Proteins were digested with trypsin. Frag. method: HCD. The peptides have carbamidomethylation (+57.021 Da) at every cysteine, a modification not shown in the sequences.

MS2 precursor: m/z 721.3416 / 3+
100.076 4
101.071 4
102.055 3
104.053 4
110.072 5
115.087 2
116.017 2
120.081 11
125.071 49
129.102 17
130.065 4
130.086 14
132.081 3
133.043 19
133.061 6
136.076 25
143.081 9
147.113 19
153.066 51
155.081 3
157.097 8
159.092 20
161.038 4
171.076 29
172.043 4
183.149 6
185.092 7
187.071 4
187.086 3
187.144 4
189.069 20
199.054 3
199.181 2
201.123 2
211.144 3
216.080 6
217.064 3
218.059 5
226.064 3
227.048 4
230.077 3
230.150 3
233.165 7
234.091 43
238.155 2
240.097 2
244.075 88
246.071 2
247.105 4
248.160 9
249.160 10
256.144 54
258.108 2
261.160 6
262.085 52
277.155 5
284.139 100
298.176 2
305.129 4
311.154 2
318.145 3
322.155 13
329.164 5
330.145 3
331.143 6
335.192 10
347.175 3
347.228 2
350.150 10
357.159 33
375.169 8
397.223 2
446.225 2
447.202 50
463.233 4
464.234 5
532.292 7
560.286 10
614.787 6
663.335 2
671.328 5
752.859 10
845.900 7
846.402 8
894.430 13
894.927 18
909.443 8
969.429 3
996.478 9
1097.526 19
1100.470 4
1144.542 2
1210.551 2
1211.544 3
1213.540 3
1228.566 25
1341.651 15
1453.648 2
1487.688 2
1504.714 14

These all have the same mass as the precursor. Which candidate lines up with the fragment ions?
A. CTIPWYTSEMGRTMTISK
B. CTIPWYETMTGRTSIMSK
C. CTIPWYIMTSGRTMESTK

Answer: C

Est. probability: 0.99
Matched peaks: int(PW) = 284.139, b2-H2O = 244.075, int(PW-CO) = 256.144, b2 = 262.085, int(PWY) = 447.202, a2 = 234.091, b3-H2O = 357.159, imm. Y = 136.076, y11 = 1228.566, y10 = 1097.526, a1 = 133.043, y1 = 147.113, y15++ isotope = 894.927, y1-H2O = 129.102, y12 = 1341.651, y13 = 1504.714, y1-NH3 = 130.086, y15++ = 894.430, int(WY-CO) = 322.155, int(YI-CO) = 249.160, y3 = 335.192, int(WY) = 350.150, int(IPWY) = 560.286, y13++ = 752.859, y2 = 248.160, y9 = 996.478, y14++ isotope = 846.402, b3 = 375.169, y8 = 909.443, y14++ = 845.900, int(IP-CO) = 183.149, y11++ = 614.787, int(YI) = 277.155, y12++ = 671.328, y4 = 464.234, int(WYI) = 463.233, imm. M = 104.053, a3 = 347.175, y11-NH3 = 1211.544, imm. E = 102.055, int(IP) = 211.144, y2-H2O = 230.150, int(IPW) = 397.223, y13-NH3 = 1487.688, y11-H2O = 1210.551, y4-H2O = 446.225